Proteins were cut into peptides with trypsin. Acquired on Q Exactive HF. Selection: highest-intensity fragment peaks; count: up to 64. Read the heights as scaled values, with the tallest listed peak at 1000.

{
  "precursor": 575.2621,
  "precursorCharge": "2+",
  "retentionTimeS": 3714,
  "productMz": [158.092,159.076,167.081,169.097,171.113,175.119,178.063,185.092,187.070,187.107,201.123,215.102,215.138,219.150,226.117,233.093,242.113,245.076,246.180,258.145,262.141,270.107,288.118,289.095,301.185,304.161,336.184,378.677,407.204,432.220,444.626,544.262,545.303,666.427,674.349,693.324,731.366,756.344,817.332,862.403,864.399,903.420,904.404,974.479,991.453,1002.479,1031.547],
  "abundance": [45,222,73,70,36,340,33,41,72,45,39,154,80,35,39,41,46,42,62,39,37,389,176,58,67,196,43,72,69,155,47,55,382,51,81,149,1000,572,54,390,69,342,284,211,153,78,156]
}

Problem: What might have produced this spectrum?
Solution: {"GTEMGELQER": 0.99}

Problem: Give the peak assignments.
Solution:
175.119 y1
304.161 y2
432.220 y3
545.303 y4
674.349 y5
731.366 y6
862.403 y7
991.453 y8
159.076 b2
288.118 b3
158.092 y1-NH3
270.107 b3-H2O
187.070 int(GE)

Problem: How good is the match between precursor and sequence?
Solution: The theoretical m/z is 575.2639, which gives an error of -3.1 ppm.

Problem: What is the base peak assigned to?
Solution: At m/z 731.366: y6, corresponding to the last 6 residues (GELQER), charge 1+.

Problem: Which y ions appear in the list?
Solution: y1, y2, y3, y4, y5, y6, y7 and y8.

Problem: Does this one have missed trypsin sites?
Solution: Missed cleavages: none.